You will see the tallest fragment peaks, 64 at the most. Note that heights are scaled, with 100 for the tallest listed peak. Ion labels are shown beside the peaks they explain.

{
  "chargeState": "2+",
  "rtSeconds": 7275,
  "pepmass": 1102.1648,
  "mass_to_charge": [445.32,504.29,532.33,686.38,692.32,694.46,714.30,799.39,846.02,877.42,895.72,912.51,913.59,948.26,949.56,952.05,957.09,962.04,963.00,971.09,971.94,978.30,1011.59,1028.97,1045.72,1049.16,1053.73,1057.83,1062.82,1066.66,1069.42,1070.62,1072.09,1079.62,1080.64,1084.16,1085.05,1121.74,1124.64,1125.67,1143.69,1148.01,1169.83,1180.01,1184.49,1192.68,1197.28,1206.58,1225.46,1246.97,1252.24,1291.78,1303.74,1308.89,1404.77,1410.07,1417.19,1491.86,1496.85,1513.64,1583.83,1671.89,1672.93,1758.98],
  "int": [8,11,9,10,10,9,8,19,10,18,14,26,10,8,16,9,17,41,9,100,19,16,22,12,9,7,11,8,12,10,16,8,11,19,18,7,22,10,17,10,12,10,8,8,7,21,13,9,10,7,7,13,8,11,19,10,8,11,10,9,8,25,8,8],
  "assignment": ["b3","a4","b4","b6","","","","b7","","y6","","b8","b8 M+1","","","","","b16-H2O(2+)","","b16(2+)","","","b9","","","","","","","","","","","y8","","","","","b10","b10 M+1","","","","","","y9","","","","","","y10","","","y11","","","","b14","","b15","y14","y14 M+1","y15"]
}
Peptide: (+229.16)-GASSPGILVLTTGLSK(+229.16)PF
Chance of being right: 99%
Modifications: a TMT 6/10/11-plex tag on the N-terminus and a TMT 6/10/11-plex tag on K16 | Chemical formula: C96[13C]8H173N21[15N]2O28 | Theoretical neutral mass: 2202.3030 Da | Precursor mass error: +5.5 ppm | Explained intensity: 49% | Backbone bonds with an ion: 11 of 17 | Protein: Rho guanine nucleotide exchange factor 7 (Arhgef7, Q9ES28) | Location: 369-386

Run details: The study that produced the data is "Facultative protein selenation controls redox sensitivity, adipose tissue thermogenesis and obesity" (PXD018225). Sample: Mus musculus. The enzyme used for digestion was trypsin. Recorded with CID fragmentation (instrument: LTQ Orbitrap Velos). Fragment tolerance: 0.5 m/z.